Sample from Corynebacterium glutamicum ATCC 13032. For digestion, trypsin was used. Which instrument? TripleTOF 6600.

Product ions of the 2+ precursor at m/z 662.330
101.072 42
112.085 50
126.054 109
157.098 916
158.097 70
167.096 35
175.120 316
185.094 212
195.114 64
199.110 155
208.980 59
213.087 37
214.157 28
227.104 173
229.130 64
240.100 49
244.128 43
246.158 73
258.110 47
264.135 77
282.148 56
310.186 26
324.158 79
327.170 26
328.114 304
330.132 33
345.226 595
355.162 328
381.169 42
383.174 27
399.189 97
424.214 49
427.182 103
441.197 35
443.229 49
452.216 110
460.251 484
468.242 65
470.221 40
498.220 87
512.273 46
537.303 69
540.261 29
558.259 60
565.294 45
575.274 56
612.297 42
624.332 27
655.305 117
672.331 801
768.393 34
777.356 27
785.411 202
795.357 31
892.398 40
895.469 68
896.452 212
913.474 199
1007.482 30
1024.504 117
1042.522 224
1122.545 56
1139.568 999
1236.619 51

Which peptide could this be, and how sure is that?
SPPEQLPDDVAR, high

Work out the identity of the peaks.
immonium Q = 101.072, a2 = 157.098, y1 = 175.120, b2 = 185.094, int. PP = 195.114, int. PE-CO = 199.110, int. PD = 213.087, int. PE = 227.104, y2-NH3 = 229.130, int. EQ-H2O = 240.100, y2 = 246.158, int. EQ = 258.110, b3-H2O = 264.135, b3 = 282.148, int. PPE = 324.158, int. PDD = 328.114, int. DDV = 330.132, y3 = 345.226, int. PEQ = 355.162, int. PDDV = 427.182, int. LPDD = 441.197, y4-NH3 = 443.229, int. PPEQ = 452.216, y4 = 460.251, int. PEQL = 468.242, int. PDDVA = 498.220, y5-NH3 = 558.259, y5 = 575.274, y6-NH3 = 655.305, y6 = 672.331, y7-NH3 = 768.393, y7 = 785.411, y8-H2O = 895.469, y8-NH3 = 896.452, y8 = 913.474, y9-H2O = 1024.504, y9 = 1042.522, y10-NH3 = 1122.545, y10 = 1139.568, y11 = 1236.619

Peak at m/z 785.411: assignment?
The ion at m/z 785.411 is y7, corresponding to the last 7 residues (LPDDVAR), charge 1+.

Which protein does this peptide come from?
Inositol-3-phosphate synthase (ino-1, Q8NLE6), residues 342 to 353.